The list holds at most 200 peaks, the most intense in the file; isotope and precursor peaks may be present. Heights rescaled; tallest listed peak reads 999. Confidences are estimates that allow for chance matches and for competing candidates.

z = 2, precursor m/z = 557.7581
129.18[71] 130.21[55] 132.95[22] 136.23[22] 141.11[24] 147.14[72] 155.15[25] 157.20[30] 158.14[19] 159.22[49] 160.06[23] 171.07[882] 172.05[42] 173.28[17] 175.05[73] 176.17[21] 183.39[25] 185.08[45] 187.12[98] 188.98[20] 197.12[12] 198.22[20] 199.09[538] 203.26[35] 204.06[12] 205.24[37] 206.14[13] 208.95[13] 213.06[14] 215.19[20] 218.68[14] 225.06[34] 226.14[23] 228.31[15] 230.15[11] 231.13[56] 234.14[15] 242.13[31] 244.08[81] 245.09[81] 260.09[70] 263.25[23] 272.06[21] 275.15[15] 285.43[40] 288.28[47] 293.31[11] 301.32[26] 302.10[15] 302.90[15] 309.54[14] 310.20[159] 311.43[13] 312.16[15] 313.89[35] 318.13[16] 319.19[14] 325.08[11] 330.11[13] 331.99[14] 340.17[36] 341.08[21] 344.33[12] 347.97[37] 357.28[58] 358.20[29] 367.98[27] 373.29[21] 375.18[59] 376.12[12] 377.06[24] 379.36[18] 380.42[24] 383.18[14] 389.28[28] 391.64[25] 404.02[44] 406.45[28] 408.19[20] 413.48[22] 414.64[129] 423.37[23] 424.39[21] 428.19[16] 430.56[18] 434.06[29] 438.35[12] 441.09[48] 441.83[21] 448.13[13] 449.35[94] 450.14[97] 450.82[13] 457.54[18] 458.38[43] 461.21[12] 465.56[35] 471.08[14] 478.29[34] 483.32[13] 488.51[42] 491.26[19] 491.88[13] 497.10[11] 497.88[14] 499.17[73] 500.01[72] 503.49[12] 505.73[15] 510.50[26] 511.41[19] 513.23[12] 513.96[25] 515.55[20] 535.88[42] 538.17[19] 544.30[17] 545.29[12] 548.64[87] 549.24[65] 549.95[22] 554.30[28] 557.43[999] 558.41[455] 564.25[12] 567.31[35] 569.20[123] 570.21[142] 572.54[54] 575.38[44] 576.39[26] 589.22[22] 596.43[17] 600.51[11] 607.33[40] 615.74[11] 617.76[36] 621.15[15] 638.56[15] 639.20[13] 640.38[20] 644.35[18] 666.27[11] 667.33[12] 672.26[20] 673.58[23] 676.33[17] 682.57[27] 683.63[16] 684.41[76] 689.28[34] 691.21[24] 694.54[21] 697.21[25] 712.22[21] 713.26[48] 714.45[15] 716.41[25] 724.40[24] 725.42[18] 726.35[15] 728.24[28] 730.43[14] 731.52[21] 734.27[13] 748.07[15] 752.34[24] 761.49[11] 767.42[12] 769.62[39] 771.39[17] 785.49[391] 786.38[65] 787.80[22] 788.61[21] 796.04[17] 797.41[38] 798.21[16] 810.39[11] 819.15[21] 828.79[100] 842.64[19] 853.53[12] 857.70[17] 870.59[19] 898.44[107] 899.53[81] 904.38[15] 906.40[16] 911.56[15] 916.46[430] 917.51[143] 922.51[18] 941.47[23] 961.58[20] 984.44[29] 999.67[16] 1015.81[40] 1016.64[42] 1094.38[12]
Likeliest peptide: VVMTDGSDYK
Confidence in the match: 0.99
Not ruled out: -
Formula: C47H75N11O18S
Theoretical neutral mass: 1113.5012 Da
Error: +0.4 ppm
Measured neutral mass: 1113.502 Da
Residues whose order the peaks leave open: G6-D8
Peak identities:
- 147.14: y1
- 310.20: y2
- 569.20: y5
- 684.41: y6
- 785.49: y7
- 916.46: y8
- 199.09: b2
- 129.18: y1-H2O
- 898.44: y8-H2O
- 171.07: a2
- 548.64: precursor-H2O^2+
- 136.23: immonium Y
- 786.38: y7 iso1
- 917.51: y8 iso1

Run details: Source organism: Methylorubrum extorquens PA1. Recorded for this sample: strain: PA1; material: bacterial cells. Protease: trypsin. The mass spectrometer used was Orbitrap Fusion, with HCD as the fragmentation method. Fragment m/z values are accurate only to about 0.5.